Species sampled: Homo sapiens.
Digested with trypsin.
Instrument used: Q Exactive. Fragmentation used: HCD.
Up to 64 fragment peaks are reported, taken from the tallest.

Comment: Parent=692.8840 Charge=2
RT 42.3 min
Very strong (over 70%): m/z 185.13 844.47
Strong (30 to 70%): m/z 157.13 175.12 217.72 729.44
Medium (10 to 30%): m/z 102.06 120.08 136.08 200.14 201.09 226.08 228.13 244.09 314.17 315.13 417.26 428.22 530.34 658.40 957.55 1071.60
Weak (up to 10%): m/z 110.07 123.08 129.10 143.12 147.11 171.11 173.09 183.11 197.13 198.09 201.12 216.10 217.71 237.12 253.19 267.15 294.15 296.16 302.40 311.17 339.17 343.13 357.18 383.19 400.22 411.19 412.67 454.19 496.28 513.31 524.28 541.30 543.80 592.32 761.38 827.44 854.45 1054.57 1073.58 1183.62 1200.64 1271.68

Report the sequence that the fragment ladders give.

At charge 2+, a precursor m/z of 692.8840 gives a neutral mass of 1383.753 Da.

For the y series, read from the C-terminus and start from water plus a proton (19.018):
y1 175.12: +156.10 = R
y 417.26: +242.14 = a gap that may be E + L/I, or K + N (this step gives no order)
y 530.34: +113.08 = L/I
y 658.40: +128.06 = Q
y 729.44: +71.04 = A
y 844.47: +115.03 = D
y 957.55: +113.08 = L/I
y 1071.60: +114.05 = N
y 1200.64: +129.04 = E
y 1271.68: +71.04 = A
Remainder from the last y ion to MH+: 113.08 = L/I

Reading from the N-terminal end, the b series starts at a proton (1.007):
b2 185.13: +184.12 = a gap that may be A + L/I (this step gives no order)
b3 314.17: +129.04 = E
b4 428.22: +114.05 = N
b5 541.30: +113.08 = L/I

That gives LAENLDAQL<242.14>R; these steps do not settle the rest. L is written for L/I.

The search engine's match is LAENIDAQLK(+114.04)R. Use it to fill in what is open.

Gap 242.14 -> K(+114.04) (242.138)
Whole peptide: calculated 1383.747 Da, measured 1383.753.

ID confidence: secure
Assignments: 844.47 = y6+, 185.13 = b2+, 729.44 = y5+, 175.12 = y1+, 157.13 = a2+, 244.09 = internal-EN, 315.13 = internal-AEN, 417.26 = y2+, 957.55 = y7+, 530.34 = y3+, 428.22 = b4+, 658.40 = y4+, 1071.60 = y8+, 314.17 = b3+, 226.08 = internal-EN-H2O, 200.14 = internal-NI-CO, 102.06 = E immonium, 228.13 = internal-NI, 201.09 = internal-AE, 400.22 = a4+, 541.30 = b5+, 1200.64 = y9+, 339.17 = internal-ENI-H2O, 1054.57 = y8-NH3+, 357.18 = internal-ENI, 513.31 = a5+, 827.44 = y6-NH3+, 411.19 = b4-NH3+, 216.10 = internal-EN-CO, 524.28 = b5-NH3+, 173.09 = internal-AE-CO, 1183.62 = y9-NH3+, 1271.68 = y10+, 296.16 = b3-H2O+